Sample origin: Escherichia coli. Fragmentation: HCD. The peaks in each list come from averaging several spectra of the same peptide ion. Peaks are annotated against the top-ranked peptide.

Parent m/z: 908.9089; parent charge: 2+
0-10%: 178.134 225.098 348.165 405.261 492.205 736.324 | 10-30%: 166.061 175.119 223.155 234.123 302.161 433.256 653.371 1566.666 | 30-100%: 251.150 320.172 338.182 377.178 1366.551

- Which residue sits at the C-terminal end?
  Residue: arginine (R).

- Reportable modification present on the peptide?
  Yes. On the peptide: carbamidomethylation on C7, carbamidomethylation on C9 and deamidation on N12.

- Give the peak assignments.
  175.119: y1; 377.178: y3; 492.205: y4; 736.324: y6; 1366.551: y11; 1566.666: y13; 251.150: b2; 338.182: b3; 320.172: b3-H2O; 433.256: b4-H2O; 223.155: a2; 225.098: internal-HS

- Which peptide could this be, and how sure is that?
  LHSIPVC[+57.0215]NC[+57.0215]PFN[+0.9840]SDR
Match confidence: almost certain, 99%